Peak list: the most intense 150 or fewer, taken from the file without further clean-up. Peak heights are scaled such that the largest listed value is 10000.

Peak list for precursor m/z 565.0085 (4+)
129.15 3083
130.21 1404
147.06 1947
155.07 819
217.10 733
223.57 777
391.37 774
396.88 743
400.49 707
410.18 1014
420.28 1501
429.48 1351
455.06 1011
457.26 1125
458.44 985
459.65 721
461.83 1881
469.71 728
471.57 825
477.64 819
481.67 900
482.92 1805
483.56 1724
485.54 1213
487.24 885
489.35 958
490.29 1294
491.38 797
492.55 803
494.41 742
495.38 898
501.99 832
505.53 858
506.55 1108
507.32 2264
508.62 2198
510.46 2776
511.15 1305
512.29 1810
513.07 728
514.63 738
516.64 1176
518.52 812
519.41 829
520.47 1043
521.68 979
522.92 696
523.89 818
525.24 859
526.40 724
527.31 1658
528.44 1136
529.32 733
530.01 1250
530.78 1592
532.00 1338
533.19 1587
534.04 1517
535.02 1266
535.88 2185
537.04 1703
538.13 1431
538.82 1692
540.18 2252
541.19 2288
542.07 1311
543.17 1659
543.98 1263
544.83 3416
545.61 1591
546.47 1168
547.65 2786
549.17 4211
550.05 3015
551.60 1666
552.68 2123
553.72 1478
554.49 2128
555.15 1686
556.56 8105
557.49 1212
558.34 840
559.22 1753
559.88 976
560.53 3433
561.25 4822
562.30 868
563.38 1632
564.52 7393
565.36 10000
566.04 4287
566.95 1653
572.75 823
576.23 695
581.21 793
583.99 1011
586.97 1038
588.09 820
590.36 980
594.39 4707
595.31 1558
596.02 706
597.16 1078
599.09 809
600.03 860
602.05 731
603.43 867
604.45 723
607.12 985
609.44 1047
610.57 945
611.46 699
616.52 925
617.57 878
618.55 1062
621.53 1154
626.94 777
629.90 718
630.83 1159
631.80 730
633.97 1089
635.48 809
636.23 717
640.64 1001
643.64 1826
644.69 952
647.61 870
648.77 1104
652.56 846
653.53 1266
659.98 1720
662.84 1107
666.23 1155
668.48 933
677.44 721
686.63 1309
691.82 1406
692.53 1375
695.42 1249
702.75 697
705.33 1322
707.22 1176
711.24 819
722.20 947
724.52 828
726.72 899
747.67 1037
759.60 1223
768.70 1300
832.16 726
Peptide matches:
1) Q(+0.98)AVEM(+15.99)KNDKSEEEQSSSSVK, good
2) QAVEM(+15.99)KN(+0.98)DKSEEEQSSSSVK, speculative
Modifications: deamidation on Q1 and oxidation on M5
Formula: C89H149N25O41S
Calculated monoisotopic mass: 2256.0064 Da
Intensity explained: 9%
Backbone bonds with an ion: 5 of 19
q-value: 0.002
Precursor neutral mass: 2256.005 Da
Peak assignments (first sequence): 147.06 y1, 420.28 y4, 507.32 y5, 594.39 y6, 576.23 b5, 129.15 y1-H2O, 560.53 parent-H2O^4, 595.31 y6+i

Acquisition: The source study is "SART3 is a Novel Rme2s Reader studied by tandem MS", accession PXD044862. Organism: Homo sapiens. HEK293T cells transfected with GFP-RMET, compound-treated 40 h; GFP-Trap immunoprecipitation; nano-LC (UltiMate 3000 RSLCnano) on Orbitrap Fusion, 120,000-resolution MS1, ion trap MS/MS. Recorded for this sample: strain: HEK293T; material: cells; extract: GFP-Trap immunoprecipitation. Cleaved with trypsin. Spectra were recorded on Orbitrap Fusion using HCD fragmentation. The fragment scans are low resolution (about ±0.5 m/z).